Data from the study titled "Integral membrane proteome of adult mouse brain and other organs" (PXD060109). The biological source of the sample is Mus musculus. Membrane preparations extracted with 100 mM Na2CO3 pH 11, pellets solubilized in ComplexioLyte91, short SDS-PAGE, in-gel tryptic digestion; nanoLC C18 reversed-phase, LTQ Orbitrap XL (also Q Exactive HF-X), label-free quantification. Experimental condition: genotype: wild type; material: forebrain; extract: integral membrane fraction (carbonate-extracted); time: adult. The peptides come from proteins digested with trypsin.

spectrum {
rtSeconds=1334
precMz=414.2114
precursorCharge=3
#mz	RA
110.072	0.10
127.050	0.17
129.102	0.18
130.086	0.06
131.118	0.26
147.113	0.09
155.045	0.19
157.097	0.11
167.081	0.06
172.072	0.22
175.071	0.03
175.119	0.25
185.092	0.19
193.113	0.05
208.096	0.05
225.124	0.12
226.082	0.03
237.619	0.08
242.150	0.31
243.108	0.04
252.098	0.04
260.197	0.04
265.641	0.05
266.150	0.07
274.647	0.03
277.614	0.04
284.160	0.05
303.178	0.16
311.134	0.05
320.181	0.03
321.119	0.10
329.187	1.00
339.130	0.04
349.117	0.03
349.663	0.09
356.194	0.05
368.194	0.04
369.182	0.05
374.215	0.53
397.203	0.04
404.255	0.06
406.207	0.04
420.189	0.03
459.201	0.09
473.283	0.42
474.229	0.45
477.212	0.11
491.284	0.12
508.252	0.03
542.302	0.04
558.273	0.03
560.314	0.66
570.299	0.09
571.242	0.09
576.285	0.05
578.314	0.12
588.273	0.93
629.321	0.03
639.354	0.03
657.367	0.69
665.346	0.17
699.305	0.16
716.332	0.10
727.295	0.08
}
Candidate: KTC(+57.02)SVSSSGSIK
Assignment confidence: 0.99
PTMs: carbamidomethylation on C3
Molecular formula: C49H89N15O20S
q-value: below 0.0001
Protein match: Protein phosphatase 1 regulatory subunit 29 (Elfn2, Q68FM6)
Taxon: Mus musculus
Observed mass: 1239.612 Da
Residues the ladder does not order: K1-S4, S8-S10
Peak annotations: y1-H2O 129.10 | y7 665.35 | y6 578.31 | y5 491.28 | b4 477.21 | y1 147.11 | b4-H2O 459.20 | y1-NH3 130.09 | b5 576.29 | y2 260.20 | b5-H2O 558.27